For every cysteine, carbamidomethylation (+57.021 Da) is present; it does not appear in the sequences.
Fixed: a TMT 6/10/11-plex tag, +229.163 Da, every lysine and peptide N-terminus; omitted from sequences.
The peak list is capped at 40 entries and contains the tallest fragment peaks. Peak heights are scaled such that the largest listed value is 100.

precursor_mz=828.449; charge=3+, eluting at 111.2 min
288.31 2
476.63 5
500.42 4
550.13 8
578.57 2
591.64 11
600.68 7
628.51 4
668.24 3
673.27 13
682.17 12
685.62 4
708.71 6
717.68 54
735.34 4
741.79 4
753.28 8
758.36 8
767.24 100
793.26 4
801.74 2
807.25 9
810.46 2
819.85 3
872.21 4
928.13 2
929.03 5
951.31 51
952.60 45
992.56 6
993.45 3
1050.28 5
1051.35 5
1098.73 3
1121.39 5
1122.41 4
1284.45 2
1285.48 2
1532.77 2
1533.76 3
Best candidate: M[Oxidation]QHSLAGQTYAVPLIQPDLR
Estimated confidence: 0.90
Mods: oxidation on M1; Chemical formula: C107[13C]4H180N29[15N]O32S; Bonds covered: 6 of 19; Stretches of unproven order: M1-Y10, P13-L14, I15-Q16, P17-D18, L19-R20
Matched peaks:
mz,ion
288.31,y2
500.42,y4
951.31,y8
682.17,b10 2+
717.68,b11 2+
1532.77,b12
767.24,b12 2+
872.21,b14 2+
992.56,b16 2+
952.60,b7-H2O
807.25,b13-NH3 2+
591.64,b9-H2O 2+ or b9-NH3 2+
673.27,b10-NH3 2+ or b10-H2O 2+
1533.76,b12 M+1

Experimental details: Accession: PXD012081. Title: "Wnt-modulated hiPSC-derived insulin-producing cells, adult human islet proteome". The sample originates from Homo sapiens. Conditions of this sample: run type: fraction series; material: hiPSC-derived pancreatic endocrine cells and adult pancreatic islets (mixed in TMT pool); extract: basic pH reversed-phase peptide fraction. Enzyme used for proteolysis: trypsin. Mass spectrometer: Orbitrap Fusion. Fragmentation method: CID. Fragments were measured at unit resolution, so match them within 0.5 m/z.